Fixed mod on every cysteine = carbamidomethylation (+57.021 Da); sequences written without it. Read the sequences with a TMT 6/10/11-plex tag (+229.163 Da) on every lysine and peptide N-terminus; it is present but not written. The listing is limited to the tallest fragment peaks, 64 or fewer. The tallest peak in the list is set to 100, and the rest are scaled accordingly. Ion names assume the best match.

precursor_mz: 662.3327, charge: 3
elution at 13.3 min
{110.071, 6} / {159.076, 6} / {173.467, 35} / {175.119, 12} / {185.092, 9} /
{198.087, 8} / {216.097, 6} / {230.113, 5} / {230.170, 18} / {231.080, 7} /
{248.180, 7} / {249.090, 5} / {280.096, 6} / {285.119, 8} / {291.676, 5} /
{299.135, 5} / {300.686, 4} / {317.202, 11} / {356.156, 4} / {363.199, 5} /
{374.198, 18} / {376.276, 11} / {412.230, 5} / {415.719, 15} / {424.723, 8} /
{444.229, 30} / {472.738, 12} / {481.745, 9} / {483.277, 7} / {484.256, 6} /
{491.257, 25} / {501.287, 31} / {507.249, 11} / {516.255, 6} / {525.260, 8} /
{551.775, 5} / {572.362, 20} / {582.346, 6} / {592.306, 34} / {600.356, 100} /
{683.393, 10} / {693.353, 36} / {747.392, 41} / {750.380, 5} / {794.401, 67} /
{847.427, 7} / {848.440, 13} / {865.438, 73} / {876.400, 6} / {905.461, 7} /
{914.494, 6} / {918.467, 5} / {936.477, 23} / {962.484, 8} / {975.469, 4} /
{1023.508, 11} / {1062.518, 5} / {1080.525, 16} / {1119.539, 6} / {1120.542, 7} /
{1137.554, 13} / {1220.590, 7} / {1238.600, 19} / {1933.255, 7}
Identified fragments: int. TG at 159.076, y1 at 175.119, int. PS at 185.092, int. TGG-H2O at 198.087, int. TGG at 216.097, int. SAA at 230.113, whole tag at 230.170, int. M(ox)T-H2O at 231.080, int. M(ox)T at 249.090, b1 at 317.202, y3 at 363.199, b3-H2O at 483.277, y5 at 491.257, b3 at 501.287, a4 at 572.362, b4-H2O at 582.346, y6 at 592.306, b4 at 600.356, b5-CH4SO at 683.393, y7 at 693.353, b5 at 747.392, y8 at 794.401, y9-H2O at 847.427, b6 at 848.440, y9 at 865.438, b7 at 905.461, y10-H2O at 918.467, y10 at 936.477, b8 at 962.484, y11 at 1023.508, y12-H2O at 1062.518, y12 at 1080.525, y13-H2O at 1119.539, b10 at 1120.542, y13 at 1137.554, y14-H2O at 1220.590, y14 at 1238.600
Rank 1: SPSVM(ox)TGGSAATTTGATSR
Probability correct: 99%
Also possible: none close
Modified residues: oxidation on M5 | Monoisotopic mass: 1983.9734 Da | Mass error: +1.4 ppm | Explained intensity: 73% | Bonds covered: 15 of 18 | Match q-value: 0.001 | Taxon: Chaetomium thermophilum | Measured neutral mass: 1983.976 Da

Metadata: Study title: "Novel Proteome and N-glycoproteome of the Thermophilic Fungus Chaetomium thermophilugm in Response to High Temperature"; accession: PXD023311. Organism of origin: Thermochaetoides thermophila. The proteins had been digested by trypsin. MS2 spectra: HCD, acquired on Q Exactive Plus.